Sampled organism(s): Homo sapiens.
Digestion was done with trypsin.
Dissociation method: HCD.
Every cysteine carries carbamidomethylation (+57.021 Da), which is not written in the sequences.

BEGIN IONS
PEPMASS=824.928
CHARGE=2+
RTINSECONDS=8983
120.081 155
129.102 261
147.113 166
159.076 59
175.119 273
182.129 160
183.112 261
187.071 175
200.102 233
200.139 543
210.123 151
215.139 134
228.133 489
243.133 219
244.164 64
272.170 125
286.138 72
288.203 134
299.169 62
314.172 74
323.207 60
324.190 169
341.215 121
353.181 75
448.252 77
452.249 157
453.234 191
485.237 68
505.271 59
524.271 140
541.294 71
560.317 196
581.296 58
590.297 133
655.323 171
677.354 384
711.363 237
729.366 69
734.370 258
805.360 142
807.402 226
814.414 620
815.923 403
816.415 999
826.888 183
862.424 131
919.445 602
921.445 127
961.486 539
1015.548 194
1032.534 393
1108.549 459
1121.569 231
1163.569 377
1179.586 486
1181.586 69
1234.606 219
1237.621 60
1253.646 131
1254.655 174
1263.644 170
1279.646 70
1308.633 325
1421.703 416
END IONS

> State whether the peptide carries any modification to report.
Negative.

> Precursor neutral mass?
Evaluating 2 × (m/z − 1.00728) gives 1647.841 Da.

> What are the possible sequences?
QVLEAFFHTQSSVR
Confidence: confident

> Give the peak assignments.
precursor-17^2 816.42, y7 814.41, a2 200.14, y8 961.49, b2 228.13, y10 1179.59, y9 1108.55, y12 1421.70, precursor-18^2 815.92, y6 677.35, y11 1308.63, y1 175.12, y12^2 711.36, internal LE 243.13, b4-17 453.23, b3-17 324.19, b4-18 452.25, imm(F) 120.08, b2-18 210.12, b5-17 524.27, internal LE-28 215.14, y10^2 590.30, b3 341.22, y4 448.25, internal LEA 314.17, b5 541.29, b13-17^2 729.37, b3-18 323.21, y10-18^2 581.30

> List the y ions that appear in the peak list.
y1, y4, y6, y7, y8, y9, y10, y11 and y12.